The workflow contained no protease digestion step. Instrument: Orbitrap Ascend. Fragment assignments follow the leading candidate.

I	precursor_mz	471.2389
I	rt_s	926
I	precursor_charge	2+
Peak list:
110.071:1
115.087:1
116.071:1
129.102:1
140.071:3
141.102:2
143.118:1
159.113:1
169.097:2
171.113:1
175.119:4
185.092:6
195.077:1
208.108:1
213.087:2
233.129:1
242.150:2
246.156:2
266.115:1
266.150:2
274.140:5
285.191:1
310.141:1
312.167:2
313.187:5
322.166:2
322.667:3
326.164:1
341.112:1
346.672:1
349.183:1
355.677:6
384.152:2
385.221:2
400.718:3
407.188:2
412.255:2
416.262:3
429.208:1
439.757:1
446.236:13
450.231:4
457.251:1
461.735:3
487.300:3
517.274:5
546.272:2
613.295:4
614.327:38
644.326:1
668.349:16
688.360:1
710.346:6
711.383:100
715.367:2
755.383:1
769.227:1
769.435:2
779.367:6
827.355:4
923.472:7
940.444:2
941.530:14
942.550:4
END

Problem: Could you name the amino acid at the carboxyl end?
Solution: Arginine [R].

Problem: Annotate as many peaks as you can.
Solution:
ion	m/z
y1 +R	175.119
y3 +SS	349.183
y4 +P	446.236
y5 +A	517.274
y6 +P	614.327
y7 +P	711.383
y4-17	429.208
b2-18	213.087
b3-18	310.141
b4-18	407.188
internal PA-28	141.102
internal PA	169.097
internal PS	185.092
internal PPA	266.150

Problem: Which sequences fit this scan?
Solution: {"ETPPAPSSR": "confident, 99%"}